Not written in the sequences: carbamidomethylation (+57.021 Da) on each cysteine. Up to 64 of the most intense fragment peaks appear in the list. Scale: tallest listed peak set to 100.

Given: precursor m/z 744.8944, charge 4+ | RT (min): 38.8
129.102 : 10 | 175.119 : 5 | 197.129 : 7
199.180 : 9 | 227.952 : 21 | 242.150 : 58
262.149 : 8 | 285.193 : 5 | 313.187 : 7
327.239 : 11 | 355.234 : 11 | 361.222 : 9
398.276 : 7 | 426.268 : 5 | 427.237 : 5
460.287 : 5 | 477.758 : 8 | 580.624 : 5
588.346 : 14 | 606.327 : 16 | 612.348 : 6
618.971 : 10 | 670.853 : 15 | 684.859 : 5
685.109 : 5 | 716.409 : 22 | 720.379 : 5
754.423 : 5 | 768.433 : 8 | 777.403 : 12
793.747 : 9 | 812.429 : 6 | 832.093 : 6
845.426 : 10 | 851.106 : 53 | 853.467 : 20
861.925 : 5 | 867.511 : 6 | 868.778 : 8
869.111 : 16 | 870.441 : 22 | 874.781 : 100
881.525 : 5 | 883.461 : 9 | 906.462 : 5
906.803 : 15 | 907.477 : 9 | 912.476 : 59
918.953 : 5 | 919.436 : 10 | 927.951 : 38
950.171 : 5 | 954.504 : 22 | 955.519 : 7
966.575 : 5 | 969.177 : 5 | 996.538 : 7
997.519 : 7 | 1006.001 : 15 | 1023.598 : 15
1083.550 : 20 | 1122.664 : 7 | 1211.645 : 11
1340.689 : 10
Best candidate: AGLLAGDRLVGVN(+0.98)GENVEKETHQQVVSR
Confidence: 0.99
Mods: deamidation on N13; Molecular formula: C125H210N40O44; Explained intensity: 80%; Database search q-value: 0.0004; Taxon: Heterocephalus glaber; Observed mass: 2975.548 Da; Order taken from the database: G14-E15
Annotated peaks: 175.119 = y1, 242.150 = b3, 262.149 = y2, 327.239 = a4, 355.234 = b4, 361.222 = y3, 398.276 = a5, 426.268 = b5, 427.237 = y7++, 460.287 = y4, 477.758 = y8++, 580.624 = y15+++, 588.346 = y5, 606.327 = y10++, 618.971 = y16+++, 670.853 = y11++, 716.409 = y6, 720.379 = y12++, 754.423 = b8, 777.403 = y13++, 793.747 = y21+++, 832.093 = y22+++, 851.106 = y23+++, 853.467 = y7, 861.925 = y15-NH3++, 867.511 = b9, 870.441 = y15++, 874.781 = y24+++, 883.461 = b18++, 912.476 = y25+++, 918.953 = y16-H2O++, 919.436 = y16-NH3++, 927.951 = y16++, 950.171 = y26+++, 954.504 = y8, 966.575 = b10, 969.177 = y27+++, 1006.001 = y18++, 1023.598 = b11, 1083.550 = y9, 1122.664 = b12, 1211.645 = y10, 1340.689 = y11

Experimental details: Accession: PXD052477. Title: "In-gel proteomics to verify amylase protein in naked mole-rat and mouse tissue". The study's record names Mus musculus and Heterocephalus glaber. The sample: extract: in-gel tryptic digest. The proteins were cleaved with trypsin. Which instrument and fragmentation? Orbitrap Exploris 480 and HCD.